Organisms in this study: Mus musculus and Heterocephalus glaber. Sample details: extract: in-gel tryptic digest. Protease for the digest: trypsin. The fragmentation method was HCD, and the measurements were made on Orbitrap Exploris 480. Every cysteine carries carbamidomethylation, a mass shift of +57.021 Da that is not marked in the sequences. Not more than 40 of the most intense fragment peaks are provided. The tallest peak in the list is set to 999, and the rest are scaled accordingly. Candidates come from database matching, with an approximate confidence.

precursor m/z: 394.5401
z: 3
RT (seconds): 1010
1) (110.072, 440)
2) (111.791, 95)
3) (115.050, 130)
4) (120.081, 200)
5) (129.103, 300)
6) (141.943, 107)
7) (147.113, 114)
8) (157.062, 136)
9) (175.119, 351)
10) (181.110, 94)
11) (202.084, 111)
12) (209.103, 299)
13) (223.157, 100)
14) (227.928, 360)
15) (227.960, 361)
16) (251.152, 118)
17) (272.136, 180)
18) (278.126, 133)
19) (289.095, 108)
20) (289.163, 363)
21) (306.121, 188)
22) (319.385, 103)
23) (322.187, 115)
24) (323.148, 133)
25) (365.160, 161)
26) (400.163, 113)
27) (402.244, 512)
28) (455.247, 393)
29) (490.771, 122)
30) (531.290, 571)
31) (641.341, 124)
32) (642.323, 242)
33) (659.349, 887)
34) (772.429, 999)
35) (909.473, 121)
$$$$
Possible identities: {"SNAHIQELNR": "very strong"}
PTMs: none; Chemical formula: C48H80N18O17; Precursor mass error: +3.0 ppm; Intensity explained: 71%; Bond coverage: 8 of 9; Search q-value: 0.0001; Species: Heterocephalus glaber; Neutral mass: 1180.598 Da
Assigned peaks: 175.119 y1, 289.163 y2, 402.244 y3, 531.290 y4, 659.349 y5, 772.429 y6, 909.473 y7, 455.247 y7(2+), 490.771 y8(2+), 202.084 b2, 272.136 y2-NH3, 641.341 y5-H2O, 642.323 y5-NH3, 181.110 internal AH-CO, 209.103 internal AH, 223.157 internal HI-CO, 251.152 internal HI, 322.187 internal AHI, 323.148 internal NAH, 110.072 immonium H